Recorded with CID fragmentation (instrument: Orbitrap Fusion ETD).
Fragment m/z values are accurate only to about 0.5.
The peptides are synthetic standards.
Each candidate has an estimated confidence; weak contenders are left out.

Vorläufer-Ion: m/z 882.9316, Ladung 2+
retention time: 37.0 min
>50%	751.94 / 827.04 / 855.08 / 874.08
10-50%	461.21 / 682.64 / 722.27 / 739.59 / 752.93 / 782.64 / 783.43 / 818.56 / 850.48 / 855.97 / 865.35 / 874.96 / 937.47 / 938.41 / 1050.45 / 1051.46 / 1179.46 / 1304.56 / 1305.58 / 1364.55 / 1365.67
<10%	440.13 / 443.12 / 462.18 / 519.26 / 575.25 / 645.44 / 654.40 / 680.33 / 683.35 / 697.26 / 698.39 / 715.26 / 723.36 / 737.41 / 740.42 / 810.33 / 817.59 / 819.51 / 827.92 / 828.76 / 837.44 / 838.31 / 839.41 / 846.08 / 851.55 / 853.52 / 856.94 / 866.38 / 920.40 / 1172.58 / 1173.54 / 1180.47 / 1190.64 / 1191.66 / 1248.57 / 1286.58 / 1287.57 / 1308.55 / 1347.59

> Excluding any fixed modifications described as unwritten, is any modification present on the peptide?
Yes, specifically carbamidomethylation on C14.

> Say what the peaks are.
461.21 = y(4)+; 575.25 = y(5)+ +N; 722.27 = y(6)+ +F; 850.48 = y(7)+ +K; 937.47 = y(8)+ +S; 1050.45 = y(9)+ +L; 1179.46 = y(10)+ +E; 654.40 = y(11)++ +Q; 1364.55 = y(12)+ +G; 739.59 = y(13)++ +I; 818.56 = y(15)++ +AS; 715.26 = b(7)+; 1190.64 = b(11)+; 1304.56 = b(12)+ +N; 443.12 = y(4)-H2O+; 920.40 = y(8)-NH3+; 1347.59 = y(12)-NH3+; 440.13 = b(5)-H2O+; 697.26 = b(7)-H2O+; 810.33 = b(8)-H2O+; 1172.58 = b(11)-H2O+; 1286.58 = b(12)-H2O+; 874.08 = precursor-H2O++; 462.18 = y(4)+ iso1; 698.39 = b(7)-H2O+ iso1; 723.36 = y(6)+ iso1; 851.55 = y(7)+ iso1; 938.41 = y(8)+ iso1; 1180.47 = y(10)+ iso1; 1191.66 = b(11)+ iso1; 1305.58 = b(12)+ iso1; 1365.67 = y(12)+ iso1

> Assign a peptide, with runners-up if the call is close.
EASIGQELSKFNPC(cam)GK
Conf.: 0.99
Alternative assignments: none

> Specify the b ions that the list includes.
b7, b11 and b12.